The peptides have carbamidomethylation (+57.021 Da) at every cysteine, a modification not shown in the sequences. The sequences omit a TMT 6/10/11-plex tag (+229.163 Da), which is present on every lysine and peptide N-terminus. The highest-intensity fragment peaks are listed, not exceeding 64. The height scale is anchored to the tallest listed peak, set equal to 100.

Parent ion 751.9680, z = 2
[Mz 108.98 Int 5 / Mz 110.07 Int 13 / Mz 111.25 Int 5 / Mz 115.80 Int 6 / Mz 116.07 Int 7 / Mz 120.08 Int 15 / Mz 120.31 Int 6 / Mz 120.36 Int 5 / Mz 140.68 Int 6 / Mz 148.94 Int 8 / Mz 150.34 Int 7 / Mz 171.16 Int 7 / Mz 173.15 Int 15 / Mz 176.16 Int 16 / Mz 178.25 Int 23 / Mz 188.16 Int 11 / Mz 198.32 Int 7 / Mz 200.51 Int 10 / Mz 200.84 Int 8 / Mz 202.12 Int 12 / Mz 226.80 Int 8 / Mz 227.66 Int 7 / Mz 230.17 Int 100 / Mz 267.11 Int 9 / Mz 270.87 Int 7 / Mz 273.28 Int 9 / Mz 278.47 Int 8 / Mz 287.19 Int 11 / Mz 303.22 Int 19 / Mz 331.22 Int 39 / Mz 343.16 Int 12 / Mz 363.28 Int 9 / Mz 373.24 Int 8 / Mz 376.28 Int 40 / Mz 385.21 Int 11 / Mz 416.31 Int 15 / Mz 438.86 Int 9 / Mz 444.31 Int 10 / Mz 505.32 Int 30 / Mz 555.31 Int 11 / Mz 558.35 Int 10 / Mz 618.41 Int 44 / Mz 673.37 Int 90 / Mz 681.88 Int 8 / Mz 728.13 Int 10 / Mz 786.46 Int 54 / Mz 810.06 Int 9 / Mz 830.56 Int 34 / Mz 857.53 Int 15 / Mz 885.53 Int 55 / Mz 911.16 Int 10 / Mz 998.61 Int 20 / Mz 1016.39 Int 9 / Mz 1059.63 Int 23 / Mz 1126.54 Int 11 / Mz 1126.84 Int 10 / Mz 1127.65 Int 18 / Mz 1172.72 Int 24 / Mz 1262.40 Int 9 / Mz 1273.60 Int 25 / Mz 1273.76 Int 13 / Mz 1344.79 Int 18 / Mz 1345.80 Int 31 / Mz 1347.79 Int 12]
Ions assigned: 376.28 y1; 505.32 y2; 618.41 y3; 830.56 y5; 1059.63 y7; 1172.72 y8; 331.22 b1; 444.31 b2; 558.35 b3; 673.37 b4; 786.46 b5; 885.53 b6; 998.61 b7; 1127.65 b8; 303.22 a1; 416.31 a2; 857.53 a6; 343.16 internal-IND; 230.17 tag ion
Call: TINDLVLEK
Confidence in the match: 0.99
PTMs: only the fixed ones
Elemental formula: C62[13C]8H121N13[15N]2O20
Precursor mass error: +6.2 ppm
Share of listed intensity explained: 58%
Protein match: Elongation factor Ts (tsf, B8FRG4)
Organism: Desulfitobacterium hafniense
Measured neutral mass: 1501.921 Da
Order not fixed by the main ion series: none

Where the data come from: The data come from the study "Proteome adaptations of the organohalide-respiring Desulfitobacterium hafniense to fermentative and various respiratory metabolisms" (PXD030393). Sample organism: Desulfitobacterium hafniense DCB-2. Sample conditions: strain: DCB-2; material: cells; extract: OFF-Gel peptide fraction; fraction: 04. Proteolysis was carried out with trypsin. Fragmentation: HCD; instrument: Orbitrap Fusion Lumos.